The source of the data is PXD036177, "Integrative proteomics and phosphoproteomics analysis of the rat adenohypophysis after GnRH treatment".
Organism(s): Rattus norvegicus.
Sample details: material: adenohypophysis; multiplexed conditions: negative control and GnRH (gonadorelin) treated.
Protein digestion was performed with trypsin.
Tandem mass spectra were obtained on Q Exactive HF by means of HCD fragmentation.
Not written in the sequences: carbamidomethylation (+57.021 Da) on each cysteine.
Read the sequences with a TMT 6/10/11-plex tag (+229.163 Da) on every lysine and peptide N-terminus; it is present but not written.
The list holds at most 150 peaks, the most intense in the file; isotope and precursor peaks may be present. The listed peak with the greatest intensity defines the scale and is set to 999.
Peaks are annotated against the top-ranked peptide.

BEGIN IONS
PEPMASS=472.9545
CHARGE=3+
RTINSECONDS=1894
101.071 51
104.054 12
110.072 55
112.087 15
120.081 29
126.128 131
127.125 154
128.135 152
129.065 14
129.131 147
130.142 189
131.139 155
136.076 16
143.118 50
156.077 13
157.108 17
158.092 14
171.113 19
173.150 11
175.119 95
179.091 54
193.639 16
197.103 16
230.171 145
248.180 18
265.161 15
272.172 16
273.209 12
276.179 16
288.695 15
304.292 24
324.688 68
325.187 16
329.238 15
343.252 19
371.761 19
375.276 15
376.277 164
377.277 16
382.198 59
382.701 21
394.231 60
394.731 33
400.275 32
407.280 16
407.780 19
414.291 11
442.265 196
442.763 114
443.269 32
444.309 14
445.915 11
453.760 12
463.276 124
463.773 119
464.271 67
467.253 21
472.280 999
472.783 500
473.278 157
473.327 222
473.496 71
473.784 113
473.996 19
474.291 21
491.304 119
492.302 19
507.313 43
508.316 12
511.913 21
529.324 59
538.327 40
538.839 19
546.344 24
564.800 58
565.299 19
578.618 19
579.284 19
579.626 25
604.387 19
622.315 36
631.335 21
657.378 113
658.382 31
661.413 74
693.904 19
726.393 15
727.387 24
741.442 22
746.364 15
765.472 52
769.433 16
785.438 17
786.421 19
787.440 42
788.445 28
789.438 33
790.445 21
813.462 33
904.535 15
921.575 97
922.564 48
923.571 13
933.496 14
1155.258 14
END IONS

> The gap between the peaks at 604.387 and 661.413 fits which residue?
The match is glycine (G): gap 57.026, residue mass 57.021.

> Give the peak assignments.
y1 376.277, y2 491.304, y3 604.387, y4 661.413, b1 329.238, b2 400.275, b3 529.324, b4 657.378, b6 813.462, imm Q 101.071, whole tag 230.171, reporter 126.128, reporter 127.125, reporter 128.135, reporter 129.131, reporter 130.142, reporter 131.139, y1 isotope 377.277, b4 isotope 658.382

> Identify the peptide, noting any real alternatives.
{"VAEQVGIDK": "99%"}

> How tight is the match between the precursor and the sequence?
That is an error of +1.9 ppm, since the calculated m/z is 472.9536.

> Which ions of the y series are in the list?
y1, y2, y3 and y4.

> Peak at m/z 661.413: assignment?
It is y4 at m/z 661.413: the last 4 residues (GIDK), charge 1+.